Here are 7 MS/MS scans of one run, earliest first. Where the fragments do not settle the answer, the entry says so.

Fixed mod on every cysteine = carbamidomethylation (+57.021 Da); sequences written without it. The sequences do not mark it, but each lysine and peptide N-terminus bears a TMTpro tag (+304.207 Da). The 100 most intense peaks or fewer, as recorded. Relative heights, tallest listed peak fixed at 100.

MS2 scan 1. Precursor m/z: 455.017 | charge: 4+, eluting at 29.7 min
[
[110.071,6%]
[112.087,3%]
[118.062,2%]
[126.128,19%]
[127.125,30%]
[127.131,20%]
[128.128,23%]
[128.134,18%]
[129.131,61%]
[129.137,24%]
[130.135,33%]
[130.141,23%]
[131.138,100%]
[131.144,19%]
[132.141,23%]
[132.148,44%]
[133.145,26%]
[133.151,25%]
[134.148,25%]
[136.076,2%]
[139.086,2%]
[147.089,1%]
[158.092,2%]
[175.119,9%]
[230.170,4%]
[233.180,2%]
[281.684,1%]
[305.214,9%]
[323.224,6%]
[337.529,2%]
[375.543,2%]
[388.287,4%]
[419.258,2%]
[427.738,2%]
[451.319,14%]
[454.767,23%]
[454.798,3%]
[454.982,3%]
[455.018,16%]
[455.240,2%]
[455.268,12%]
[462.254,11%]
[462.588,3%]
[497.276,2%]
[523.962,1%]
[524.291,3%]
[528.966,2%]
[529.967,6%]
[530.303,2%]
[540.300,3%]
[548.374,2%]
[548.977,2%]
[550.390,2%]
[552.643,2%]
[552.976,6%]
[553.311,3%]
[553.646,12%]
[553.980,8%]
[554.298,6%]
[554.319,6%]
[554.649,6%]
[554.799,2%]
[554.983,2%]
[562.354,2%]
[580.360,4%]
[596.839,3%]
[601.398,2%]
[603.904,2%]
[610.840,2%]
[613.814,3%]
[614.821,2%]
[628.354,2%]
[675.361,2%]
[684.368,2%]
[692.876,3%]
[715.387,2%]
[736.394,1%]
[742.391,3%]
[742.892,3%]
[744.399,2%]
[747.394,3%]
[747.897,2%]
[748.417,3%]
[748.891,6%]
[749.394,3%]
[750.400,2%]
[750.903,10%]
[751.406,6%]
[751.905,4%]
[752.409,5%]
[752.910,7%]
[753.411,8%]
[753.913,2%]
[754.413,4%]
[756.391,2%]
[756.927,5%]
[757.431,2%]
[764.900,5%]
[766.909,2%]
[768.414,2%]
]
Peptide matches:
1) TRYERNIEK, 50%
Fragment matches: [(112.087, "Imm-R-17"), (126.128, "reporter ion"), (127.125, "reporter ion"), (127.131, "reporter ion"), (128.128, "reporter ion"), (128.134, "reporter ion"), (129.131, "reporter ion"), (129.137, "reporter ion"), (130.135, "reporter ion"), (130.141, "reporter ion"), (131.138, "reporter ion"), (131.144, "reporter ion"), (132.141, "reporter ion"), (132.148, "reporter ion"), (133.145, "reporter ion"), (133.151, "reporter ion"), (134.148, "reporter ion"), (136.076, "Imm-Y"), (281.684, "b2^2"), (305.214, "cleaved tag"), (337.529, "b5^3"), (375.543, "b6^3"), (427.738, "b4^2"), (451.319, "y1"), (455.018, "prec^4"), (455.268, "prec^4 isotope"), (497.276, "b5-17^2"), (554.298, "b6-17^2"), (554.799, "b6-17^2 isotope"), (562.354, "b2"), (580.360, "y2"), (610.840, "b7-17^2"), (628.354, "y7^2"), (675.361, "b8-17^2")]

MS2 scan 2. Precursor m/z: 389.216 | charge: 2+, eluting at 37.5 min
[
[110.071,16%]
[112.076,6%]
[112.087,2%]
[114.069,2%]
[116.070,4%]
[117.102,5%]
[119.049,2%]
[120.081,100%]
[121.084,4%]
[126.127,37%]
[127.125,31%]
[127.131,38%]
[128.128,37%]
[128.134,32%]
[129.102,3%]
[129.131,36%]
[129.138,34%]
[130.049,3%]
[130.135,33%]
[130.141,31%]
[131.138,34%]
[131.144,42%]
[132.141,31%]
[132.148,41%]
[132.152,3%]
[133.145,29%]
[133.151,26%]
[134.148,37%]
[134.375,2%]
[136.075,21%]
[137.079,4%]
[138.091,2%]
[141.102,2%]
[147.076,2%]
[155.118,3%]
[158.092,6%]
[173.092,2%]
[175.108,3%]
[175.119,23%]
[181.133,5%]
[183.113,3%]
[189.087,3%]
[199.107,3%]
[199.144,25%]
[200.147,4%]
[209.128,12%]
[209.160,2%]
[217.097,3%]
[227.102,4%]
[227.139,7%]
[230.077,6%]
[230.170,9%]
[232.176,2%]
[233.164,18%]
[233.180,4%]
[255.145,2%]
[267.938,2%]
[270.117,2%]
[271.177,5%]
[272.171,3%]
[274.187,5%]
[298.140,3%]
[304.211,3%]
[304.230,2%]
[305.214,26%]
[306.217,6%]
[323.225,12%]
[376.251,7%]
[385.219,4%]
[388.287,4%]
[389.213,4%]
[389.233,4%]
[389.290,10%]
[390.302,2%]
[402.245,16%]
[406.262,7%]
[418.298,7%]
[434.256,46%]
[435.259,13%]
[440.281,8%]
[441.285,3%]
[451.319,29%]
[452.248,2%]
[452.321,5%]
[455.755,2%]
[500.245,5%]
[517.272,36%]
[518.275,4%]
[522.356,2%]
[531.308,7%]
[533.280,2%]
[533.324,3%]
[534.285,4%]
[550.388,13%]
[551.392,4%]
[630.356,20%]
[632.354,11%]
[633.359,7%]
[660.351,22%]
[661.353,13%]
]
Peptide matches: none found

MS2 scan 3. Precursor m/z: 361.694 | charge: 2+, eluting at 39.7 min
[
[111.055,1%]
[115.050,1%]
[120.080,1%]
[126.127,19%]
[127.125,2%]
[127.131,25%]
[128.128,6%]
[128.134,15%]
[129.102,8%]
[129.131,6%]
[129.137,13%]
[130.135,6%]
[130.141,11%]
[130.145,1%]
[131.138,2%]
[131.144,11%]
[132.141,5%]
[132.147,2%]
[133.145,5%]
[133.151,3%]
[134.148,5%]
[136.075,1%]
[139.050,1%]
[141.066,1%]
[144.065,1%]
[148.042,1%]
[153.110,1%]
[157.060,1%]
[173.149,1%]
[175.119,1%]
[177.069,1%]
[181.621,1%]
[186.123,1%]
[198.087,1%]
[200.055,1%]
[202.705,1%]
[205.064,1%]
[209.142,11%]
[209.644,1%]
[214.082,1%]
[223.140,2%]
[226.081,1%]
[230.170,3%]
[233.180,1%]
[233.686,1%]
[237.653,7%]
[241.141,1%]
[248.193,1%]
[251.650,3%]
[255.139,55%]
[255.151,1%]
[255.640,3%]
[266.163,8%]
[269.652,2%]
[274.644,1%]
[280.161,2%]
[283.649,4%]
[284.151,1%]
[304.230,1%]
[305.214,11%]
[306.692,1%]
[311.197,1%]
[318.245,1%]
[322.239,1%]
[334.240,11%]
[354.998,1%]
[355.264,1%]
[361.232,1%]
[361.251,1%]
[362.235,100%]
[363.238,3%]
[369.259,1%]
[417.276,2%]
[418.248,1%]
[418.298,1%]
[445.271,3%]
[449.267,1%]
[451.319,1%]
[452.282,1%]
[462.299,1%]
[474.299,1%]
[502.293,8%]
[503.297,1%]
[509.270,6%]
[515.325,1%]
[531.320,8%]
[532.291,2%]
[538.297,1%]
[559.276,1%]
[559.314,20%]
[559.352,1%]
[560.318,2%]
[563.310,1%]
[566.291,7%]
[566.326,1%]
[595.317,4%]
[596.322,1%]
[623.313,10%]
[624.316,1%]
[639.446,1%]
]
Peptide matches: no reliable match

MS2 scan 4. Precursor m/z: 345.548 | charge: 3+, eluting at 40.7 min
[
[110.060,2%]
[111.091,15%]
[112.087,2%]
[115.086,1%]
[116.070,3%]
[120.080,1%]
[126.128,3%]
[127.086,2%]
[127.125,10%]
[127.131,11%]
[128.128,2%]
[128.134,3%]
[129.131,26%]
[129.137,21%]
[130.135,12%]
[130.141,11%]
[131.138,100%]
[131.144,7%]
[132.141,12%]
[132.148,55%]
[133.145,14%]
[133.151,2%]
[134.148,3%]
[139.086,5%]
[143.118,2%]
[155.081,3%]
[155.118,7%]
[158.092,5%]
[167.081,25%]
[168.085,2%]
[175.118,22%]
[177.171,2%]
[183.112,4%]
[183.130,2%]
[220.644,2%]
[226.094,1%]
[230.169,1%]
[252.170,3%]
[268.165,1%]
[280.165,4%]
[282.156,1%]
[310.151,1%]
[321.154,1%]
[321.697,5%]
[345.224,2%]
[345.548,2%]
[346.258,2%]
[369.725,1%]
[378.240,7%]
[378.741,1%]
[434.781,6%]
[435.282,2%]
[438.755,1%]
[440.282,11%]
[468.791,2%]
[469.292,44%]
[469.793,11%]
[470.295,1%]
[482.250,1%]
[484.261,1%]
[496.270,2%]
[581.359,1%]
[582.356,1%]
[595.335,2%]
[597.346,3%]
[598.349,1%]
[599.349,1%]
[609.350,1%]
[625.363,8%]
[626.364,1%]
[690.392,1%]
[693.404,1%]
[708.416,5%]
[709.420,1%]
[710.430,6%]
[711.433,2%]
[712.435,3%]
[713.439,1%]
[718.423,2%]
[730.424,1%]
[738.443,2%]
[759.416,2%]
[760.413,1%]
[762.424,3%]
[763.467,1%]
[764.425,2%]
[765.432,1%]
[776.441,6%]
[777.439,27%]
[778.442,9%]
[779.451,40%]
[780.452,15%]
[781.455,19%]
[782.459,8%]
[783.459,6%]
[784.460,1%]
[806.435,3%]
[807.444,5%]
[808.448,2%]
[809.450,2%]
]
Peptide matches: no peptide assigned

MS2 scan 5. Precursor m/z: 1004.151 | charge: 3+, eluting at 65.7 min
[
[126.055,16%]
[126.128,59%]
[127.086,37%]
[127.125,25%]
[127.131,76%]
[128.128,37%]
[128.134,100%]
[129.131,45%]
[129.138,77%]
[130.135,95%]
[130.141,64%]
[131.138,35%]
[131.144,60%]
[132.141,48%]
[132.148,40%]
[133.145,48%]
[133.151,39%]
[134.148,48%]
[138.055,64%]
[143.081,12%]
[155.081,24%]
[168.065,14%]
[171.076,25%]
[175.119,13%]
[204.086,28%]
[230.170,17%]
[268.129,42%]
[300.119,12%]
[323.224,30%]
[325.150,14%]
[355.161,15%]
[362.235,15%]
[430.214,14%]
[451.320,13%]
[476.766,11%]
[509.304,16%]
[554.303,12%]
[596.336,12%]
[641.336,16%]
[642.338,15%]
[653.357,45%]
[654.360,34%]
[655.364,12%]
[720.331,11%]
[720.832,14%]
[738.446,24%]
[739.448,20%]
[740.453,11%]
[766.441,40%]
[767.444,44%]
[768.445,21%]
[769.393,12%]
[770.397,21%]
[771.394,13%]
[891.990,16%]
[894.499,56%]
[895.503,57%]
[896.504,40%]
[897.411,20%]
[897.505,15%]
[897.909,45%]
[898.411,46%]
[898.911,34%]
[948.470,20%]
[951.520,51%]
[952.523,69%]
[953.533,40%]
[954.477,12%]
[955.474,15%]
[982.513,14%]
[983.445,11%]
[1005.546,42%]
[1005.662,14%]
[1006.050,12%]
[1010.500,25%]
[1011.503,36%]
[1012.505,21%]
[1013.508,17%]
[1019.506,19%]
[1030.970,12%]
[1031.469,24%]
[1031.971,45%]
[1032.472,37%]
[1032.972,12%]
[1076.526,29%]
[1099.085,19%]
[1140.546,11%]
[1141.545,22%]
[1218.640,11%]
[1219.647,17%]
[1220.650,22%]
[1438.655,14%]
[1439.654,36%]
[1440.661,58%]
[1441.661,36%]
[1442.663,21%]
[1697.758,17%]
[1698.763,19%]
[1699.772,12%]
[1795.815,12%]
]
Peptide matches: none found

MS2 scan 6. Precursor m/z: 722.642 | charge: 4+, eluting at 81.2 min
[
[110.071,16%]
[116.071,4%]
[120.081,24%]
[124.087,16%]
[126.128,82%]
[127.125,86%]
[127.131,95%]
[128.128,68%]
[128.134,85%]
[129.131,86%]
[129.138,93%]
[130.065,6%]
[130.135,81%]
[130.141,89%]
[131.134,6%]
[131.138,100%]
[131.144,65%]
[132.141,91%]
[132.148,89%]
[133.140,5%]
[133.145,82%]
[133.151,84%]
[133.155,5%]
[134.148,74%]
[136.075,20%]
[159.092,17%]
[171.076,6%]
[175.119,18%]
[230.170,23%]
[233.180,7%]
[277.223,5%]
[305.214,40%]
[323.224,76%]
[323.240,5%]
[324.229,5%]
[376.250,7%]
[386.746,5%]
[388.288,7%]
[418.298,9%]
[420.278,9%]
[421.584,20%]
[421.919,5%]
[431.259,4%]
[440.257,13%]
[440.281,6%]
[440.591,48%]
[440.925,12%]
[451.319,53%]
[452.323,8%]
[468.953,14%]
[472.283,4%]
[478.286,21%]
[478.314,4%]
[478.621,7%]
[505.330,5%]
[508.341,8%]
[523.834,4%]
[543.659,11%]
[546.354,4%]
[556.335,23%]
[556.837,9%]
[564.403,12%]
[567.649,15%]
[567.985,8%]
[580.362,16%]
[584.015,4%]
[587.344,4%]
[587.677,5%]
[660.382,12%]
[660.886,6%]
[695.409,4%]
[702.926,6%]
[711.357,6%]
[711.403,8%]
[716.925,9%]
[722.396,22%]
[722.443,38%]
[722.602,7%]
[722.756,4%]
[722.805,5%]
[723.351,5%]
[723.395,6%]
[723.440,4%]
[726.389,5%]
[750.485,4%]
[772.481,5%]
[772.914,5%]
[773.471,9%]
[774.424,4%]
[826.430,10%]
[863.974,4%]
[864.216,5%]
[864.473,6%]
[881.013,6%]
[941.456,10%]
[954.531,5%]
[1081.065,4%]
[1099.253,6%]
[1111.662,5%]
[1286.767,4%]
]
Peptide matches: unassigned

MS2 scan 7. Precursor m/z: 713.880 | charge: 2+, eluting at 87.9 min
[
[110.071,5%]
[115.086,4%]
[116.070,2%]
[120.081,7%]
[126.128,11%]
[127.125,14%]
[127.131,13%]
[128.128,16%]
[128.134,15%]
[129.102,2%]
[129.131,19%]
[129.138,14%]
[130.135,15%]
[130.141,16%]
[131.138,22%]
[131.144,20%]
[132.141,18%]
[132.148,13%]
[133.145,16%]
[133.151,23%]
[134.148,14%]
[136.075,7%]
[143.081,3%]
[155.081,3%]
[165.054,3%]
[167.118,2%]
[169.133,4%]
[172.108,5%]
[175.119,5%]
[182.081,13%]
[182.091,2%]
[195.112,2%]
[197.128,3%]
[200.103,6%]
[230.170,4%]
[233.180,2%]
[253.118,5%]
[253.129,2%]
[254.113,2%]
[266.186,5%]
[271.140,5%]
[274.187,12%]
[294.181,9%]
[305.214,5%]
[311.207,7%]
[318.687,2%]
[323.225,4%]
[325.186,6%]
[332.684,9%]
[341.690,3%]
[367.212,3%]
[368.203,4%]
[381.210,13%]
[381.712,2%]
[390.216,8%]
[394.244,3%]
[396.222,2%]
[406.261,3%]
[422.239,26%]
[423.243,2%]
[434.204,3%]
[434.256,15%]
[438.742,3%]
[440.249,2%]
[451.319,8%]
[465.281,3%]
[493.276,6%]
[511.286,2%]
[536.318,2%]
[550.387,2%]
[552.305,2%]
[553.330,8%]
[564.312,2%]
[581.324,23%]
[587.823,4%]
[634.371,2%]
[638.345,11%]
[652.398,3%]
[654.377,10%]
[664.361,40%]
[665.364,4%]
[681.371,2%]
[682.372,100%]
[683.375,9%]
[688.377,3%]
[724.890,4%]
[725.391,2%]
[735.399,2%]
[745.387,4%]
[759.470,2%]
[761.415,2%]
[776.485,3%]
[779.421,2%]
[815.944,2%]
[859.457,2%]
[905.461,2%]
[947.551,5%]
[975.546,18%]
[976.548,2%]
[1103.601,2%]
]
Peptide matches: no peptide assigned

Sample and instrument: organism=Homo sapiens. The sample was digested using trypsin. Spectra were recorded on Orbitrap Exploris 480 using HCD fragmentation.